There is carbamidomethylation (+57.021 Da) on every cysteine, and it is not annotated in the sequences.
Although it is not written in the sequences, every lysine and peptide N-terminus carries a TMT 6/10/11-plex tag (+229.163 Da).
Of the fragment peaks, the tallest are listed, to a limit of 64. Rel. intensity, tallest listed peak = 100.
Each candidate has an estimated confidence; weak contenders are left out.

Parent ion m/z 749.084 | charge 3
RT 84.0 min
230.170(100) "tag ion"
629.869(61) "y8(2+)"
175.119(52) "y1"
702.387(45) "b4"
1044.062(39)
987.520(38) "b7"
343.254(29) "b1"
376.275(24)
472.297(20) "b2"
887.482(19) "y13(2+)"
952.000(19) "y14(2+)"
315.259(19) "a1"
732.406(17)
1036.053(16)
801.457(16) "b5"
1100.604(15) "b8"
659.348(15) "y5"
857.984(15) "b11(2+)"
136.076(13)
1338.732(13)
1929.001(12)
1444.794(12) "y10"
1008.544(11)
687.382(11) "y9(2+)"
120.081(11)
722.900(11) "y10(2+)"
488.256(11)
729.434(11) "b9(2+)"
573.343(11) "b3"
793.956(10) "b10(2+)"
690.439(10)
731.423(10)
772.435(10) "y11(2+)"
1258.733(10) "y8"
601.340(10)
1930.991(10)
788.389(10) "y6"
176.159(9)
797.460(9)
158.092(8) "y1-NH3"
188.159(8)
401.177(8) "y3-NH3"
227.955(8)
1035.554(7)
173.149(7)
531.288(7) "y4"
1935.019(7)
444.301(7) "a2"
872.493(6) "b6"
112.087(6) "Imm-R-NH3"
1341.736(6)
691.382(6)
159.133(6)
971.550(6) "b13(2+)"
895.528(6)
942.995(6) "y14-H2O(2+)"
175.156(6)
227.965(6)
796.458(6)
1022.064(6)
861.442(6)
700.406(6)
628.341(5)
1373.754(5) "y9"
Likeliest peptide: IETEVADLKEQLNER
Match probability: 99%
Modified residues: only the fixed ones
Chemical formula: C91[13C]8H167N23[15N]2O33
Calculated monoisotopic mass: 2244.2367 Da
Cleavages seen: 13 of 14
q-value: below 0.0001
Residues whose order the peaks leave open: L12-N13

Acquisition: Biological source: Drosophila melanogaster. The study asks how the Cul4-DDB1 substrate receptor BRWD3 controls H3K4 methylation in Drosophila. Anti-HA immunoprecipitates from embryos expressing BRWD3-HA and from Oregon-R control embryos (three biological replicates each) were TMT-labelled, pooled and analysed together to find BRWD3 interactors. The sample: material: embryos; time: 18-24 h after egg laying; extract: anti-HA immunoprecipitation; mixed conditions: BRWD3-HA IP and Oregon-R control IP, 3 replicates each. Proteins were proteolysed with trypsin. These are HCD spectra acquired on Orbitrap Fusion.